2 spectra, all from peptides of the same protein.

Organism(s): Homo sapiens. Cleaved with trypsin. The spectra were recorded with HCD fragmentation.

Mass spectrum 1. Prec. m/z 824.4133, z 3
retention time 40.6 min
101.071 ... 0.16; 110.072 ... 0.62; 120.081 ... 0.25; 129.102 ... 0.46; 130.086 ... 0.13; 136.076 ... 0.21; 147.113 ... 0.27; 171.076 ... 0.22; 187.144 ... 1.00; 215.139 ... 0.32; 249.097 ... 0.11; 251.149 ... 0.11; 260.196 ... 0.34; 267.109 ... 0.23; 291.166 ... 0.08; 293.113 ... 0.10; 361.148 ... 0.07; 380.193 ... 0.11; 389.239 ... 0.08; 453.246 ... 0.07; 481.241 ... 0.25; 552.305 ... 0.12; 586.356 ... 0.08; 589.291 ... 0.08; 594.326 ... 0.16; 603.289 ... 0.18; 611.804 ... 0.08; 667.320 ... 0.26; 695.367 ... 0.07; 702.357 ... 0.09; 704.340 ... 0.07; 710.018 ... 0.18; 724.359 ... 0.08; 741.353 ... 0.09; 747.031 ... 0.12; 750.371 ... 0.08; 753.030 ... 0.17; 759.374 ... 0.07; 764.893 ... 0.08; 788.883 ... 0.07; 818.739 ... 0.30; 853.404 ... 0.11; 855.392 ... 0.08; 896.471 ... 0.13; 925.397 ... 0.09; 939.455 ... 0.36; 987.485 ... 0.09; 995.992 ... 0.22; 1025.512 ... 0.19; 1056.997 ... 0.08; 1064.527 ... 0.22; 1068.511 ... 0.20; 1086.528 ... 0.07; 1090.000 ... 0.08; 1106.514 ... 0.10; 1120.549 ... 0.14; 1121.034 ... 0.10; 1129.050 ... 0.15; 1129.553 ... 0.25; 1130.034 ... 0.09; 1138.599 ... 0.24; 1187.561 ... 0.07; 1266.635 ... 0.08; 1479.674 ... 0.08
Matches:
* TIEHLTC[+57.0215]VNHQLESEKYELK, probability 99%
Identified fragments:
187.144: a_2
110.072: imm H
129.102: y_1-H2O
939.455: y_15(2+)
260.196: y_2
215.139: b_2
818.739: precursor-NH3(3+)
147.113: y_1
667.320: b_11(2+)
481.241: b_4
1129.553: y_18(2+) M+1
1138.599: y_9
267.109: int. EH
995.992: y_16(2+)
1064.527: y_17(2+)
136.076: imm Y
1068.511: b_9
1025.512: y_8
710.018: y_17(3+)
603.289: b_10(2+)
753.030: y_18(3+)
101.071: imm Q
594.326: b_5
1129.050: y_18(2+)
896.471: y_7
130.086: y_1-NH3
552.305: y_4
249.097: int. EH-H2O
251.149: int. HL
380.193: int. IEH
293.113: int. YE
1106.514: b_18(2+)
702.357: y_11(2+)
987.485: y_16-NH3(2+)
389.239: y_3
855.392: b_7
750.371: y_12-H2O(2+)
759.374: y_12(2+)
453.246: a_4
1187.561: b_10-H2O
695.367: b_6

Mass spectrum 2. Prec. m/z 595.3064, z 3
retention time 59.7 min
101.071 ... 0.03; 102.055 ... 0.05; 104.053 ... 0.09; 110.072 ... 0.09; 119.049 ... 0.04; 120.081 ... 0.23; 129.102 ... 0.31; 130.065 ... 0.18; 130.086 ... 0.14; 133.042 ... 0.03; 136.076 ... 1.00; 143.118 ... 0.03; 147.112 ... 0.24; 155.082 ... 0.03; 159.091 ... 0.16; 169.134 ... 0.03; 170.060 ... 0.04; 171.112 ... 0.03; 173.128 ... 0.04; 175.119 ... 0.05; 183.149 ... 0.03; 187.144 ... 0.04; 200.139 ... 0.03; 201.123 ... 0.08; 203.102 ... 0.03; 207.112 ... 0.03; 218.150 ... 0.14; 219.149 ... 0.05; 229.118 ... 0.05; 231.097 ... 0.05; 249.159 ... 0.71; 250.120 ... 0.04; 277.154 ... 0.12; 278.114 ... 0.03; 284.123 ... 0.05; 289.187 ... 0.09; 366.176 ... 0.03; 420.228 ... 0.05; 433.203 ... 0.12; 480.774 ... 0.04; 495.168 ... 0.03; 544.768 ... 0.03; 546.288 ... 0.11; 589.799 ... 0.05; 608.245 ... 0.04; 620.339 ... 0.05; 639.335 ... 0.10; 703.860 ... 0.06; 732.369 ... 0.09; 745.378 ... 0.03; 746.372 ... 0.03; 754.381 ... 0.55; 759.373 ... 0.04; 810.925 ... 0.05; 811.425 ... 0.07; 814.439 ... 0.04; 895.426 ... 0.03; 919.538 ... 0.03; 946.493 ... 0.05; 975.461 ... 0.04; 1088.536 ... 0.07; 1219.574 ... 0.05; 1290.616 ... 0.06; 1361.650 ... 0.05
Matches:
* YITEVSRWESLMAAK, probability 99%
Identified fragments:
136.076: imm Y
249.159: a_2
754.381: y_13(2+)
129.102: y_1-H2O
147.112: y_1
159.091: imm W
218.150: y_2
130.086: y_1-NH3
277.154: b_2
546.288: y_9(2+)
639.335: y_11(2+)
732.369: y_7-NH3
289.187: y_3
104.053: imm M
201.123: y_2-NH3
811.425: y_14(2+) M+1
703.860: y_12(2+)
420.228: y_4
810.925: y_14(2+)
231.097: int. TE
229.118: int. EV
102.055: imm E
589.799: y_10(2+)
620.339: y_6
203.102: int. TE-CO
745.378: y_13-H2O(2+)
200.139: y_2-H2O
Likely also present: NYC[+57.0215]GLPGEYWLGNDK, 3+, precursor 595.94. Ions: b_2 278.114, y_4 433.203, b_4 495.168, b_5 608.245, y_7 895.426

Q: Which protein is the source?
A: Centrosomal protein of 135 kDa (CEP135, Q66GS9).

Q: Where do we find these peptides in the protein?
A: TIEHLTCVNHQLESEKYELK (609-628), YITEVSRWESLMAAK (858-872).

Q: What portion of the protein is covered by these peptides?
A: The peptides include 35 of the 1140 residues of the protein (3%).